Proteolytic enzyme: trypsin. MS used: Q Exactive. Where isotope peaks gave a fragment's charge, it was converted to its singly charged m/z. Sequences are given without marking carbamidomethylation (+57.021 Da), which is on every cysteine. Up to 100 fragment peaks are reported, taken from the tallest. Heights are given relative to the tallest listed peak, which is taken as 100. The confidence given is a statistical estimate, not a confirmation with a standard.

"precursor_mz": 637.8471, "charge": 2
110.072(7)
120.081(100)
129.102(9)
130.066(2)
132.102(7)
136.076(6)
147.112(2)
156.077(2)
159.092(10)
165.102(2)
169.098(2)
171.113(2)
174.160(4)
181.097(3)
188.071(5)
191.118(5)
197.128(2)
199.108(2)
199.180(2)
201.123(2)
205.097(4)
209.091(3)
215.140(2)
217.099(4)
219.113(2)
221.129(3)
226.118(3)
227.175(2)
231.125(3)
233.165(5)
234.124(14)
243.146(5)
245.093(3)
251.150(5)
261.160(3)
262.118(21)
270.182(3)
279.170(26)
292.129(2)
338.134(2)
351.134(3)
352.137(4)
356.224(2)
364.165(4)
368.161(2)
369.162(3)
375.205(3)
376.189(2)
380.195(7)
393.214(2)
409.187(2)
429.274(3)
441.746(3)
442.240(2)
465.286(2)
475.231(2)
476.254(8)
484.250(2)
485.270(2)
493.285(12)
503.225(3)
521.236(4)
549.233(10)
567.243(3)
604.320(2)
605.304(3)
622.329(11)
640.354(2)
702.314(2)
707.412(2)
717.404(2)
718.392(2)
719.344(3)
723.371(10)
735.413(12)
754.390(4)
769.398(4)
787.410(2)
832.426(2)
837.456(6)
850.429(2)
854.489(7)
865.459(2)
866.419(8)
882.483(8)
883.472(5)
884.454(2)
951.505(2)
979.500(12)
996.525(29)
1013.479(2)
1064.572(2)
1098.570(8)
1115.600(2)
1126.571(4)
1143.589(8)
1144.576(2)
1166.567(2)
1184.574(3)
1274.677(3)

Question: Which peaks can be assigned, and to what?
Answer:
132.102 y1
279.170 y2
393.214 y3
243.146 b2
493.285 b4
622.329 b5
735.413 b6
882.483 b7
441.746 b7 2+
996.525 b8
1143.589 b9
261.160 y2-H2O
375.205 y3-H2O
376.189 y3-NH3
226.118 b2-NH3
604.320 b5-H2O
605.304 b5-NH3
717.404 b6-H2O
718.392 b6-NH3
865.459 b7-NH3
979.500 b8-NH3
1126.571 b9-NH3
854.489 a7
1115.600 a9
234.124 internal-FN-CO
251.150 internal-HL
262.118 internal-FN
380.195 internal-HLE
409.187 internal-FNF
110.072 immonium H
120.081 immonium F

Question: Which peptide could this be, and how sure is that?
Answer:
- NKHLEIFNFL (confident)